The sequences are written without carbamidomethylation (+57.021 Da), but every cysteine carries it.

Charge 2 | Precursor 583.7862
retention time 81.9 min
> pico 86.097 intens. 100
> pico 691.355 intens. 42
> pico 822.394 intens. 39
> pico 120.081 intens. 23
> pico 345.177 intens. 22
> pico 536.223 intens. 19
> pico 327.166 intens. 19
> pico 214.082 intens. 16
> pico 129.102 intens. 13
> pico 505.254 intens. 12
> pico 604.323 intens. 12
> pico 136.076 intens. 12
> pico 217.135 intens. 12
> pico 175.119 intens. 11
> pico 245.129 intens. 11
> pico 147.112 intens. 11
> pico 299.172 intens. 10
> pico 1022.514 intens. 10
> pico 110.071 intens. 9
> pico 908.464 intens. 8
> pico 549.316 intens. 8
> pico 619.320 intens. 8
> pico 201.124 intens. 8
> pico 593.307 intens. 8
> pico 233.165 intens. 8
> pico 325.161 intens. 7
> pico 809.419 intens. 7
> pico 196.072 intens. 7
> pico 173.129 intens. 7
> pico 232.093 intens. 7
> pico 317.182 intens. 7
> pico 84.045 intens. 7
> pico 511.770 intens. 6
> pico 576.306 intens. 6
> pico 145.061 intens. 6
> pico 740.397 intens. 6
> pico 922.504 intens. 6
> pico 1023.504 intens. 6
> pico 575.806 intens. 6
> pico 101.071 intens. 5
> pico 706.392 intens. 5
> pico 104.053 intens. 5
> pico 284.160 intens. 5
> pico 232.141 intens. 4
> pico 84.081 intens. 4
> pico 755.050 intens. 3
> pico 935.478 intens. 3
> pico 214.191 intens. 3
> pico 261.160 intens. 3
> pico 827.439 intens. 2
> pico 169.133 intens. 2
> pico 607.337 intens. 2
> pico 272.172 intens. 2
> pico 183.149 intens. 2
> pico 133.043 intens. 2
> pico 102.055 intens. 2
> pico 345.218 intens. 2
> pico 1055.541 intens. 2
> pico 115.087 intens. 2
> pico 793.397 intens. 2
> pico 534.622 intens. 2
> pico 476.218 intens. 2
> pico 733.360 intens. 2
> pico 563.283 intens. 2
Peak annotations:
m/z 175.119: y1
m/z 232.141: y2
m/z 505.254: y4
m/z 604.323: y5
m/z 691.355: y6
m/z 822.394: y7
m/z 935.478: y8
m/z 1022.514: y9
m/z 145.061: b1
m/z 232.093: b2
m/z 345.177: b3
m/z 476.218: b4
m/z 214.082: b2-H2O
m/z 327.166: b3-H2O
m/z 317.182: a3
m/z 173.129: SL-CO internal
m/z 201.124: SL internal
m/z 86.097: L/I immonium
m/z 104.053: M immonium
m/z 133.043: C(cam) immonium
Peptide: (+43.01)-TSLMSVCLGR
Chance of being right: 0.99
Modified residues: carbamylation on the N-terminus; Molecular formula: C46H83N15O16S2; Matched intensity: 54%; Source protein: E3 ubiquitin-protein ligase Topors (TOPORS, Q9NS56); Observed mass: 1165.558 Da

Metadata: The analysed material came from Homo sapiens. Sample details: strain: U2OS; treatment: untreated; time: 0 h; extract: His10-SUMO-2 conjugate purification (denaturing). Digestion was done with trypsin. Fragment ions were generated by HCD.